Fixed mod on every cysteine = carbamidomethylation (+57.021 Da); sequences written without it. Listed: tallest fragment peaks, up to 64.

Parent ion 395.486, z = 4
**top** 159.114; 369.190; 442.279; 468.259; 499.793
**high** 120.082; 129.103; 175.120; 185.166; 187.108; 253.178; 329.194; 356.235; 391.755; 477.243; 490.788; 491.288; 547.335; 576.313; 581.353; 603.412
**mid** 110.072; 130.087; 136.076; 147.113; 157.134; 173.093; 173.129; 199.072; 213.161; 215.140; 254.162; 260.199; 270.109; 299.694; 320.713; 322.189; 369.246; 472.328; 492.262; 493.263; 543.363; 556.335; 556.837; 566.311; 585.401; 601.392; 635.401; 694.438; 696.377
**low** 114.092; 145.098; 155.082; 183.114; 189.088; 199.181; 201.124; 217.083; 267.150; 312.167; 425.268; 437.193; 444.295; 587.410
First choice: RPDVLDTALLRPGR, 99%
Modifications: none; Formula: C68H119N23O20; Calculated monoisotopic mass: 1577.9002 Da; Share of listed intensity explained: 55%; Measured neutral mass: 1577.915 Da; Order not shown by the fragments: R1-P2, L10-R11, P12-G13
Identified fragments: 175.120 [y1+], 329.194 [y3+], 299.694 [y5++], 356.235 [y6++], 391.755 [y7++], 442.279 [y8++], 499.793 [y9++], 556.335 [y10++], 254.162 [b2+], 369.190 [b3+], 468.259 [b4+], 696.377 [b6+], 312.167 [y3-NH3+], 581.353 [y5-NH3+], 694.438 [y6-NH3+], 490.788 [y9-H2O++], 547.335 [y10-H2O++], 145.098 [int(TA-CO)], 155.082 [int(PG)], 173.093 [int(TA)], 185.166 [int(VL-CO)], 189.088 [int(DT-CO)], 199.072 [int(DT-H2O)], 213.161 [int(VL)], 217.083 [int(DT)], 556.837 [y10++ isotope]

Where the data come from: Species: Homo sapiens. Note that fragmentation was by HCD.